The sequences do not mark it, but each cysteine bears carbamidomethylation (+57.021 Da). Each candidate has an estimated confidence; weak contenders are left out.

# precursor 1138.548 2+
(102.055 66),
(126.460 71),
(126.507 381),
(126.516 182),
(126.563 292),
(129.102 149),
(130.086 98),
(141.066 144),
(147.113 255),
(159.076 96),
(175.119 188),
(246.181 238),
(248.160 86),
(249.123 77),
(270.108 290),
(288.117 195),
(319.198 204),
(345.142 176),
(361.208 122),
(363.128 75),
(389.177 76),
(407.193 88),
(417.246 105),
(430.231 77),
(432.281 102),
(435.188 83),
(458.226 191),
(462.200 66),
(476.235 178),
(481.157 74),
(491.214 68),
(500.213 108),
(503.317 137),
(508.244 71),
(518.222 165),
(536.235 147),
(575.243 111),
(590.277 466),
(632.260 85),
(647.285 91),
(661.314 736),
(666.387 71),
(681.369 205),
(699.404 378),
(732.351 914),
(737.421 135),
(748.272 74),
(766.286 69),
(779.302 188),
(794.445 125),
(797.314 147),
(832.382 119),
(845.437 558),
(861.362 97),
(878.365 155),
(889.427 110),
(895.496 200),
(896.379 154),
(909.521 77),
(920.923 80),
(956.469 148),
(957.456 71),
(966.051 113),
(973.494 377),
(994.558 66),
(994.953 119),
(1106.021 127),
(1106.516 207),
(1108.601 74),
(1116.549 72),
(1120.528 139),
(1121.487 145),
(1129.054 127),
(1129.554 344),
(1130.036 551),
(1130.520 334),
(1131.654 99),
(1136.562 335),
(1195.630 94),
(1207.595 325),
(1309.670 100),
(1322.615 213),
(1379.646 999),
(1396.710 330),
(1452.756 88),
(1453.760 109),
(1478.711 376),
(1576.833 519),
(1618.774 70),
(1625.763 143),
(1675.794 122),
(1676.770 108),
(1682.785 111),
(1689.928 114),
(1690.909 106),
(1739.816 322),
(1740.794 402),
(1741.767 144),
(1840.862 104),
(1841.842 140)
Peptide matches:
  EGVSYDDISNSNSGIAYAIATK as its M+1 isotope - 90%
Mods: none; Elemental formula: C97H151N25O38; Theoretical neutral mass: 2274.0652 Da; Share of listed intensity explained: 14%; Cleavages seen: 14 of 21; Stretches of unproven order: E1-Y5, S13-I15
Assigned peaks: 102.055 (a1); 129.102 (y1-H2O); 130.086 (y1-NH3); 147.113 (y1); 159.076 (a2); 248.160 (y2); 319.198 (y3); 432.281 (y4); 503.317 (y5); 518.222 (b5-H2O); 536.235 (b5); 666.387 (y6); 737.421 (y7); 748.272 (b7-H2O); 766.286 (b7); 861.362 (b8-H2O); 994.558 (y10); 1108.601 (y11); 1195.630 (y12); 1309.670 (y13); 1396.710 (y14)
Likely interfering peptide: GTEFTGGM(ox)VGDAYQLAANDDVK, charge 2, m/z 1138.01; its peaks: 246.181 (y2); 288.117 (b3); 361.208 (y3); 435.188 (b4); 476.235 (y4); 590.277 (y5); 661.314 (y6); 732.351 (y7); 797.314 (b8); 845.437 (y8); 896.379 (b9); 973.494 (y9); 1136.562 (y10); 1207.595 (y11); 1322.615 (y12); 1379.646 (y13); 1478.711 (y14)

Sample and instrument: Peptides were generated by digestion with trypsin. How were the spectra acquired? On Orbitrap Exploris 480, using HCD.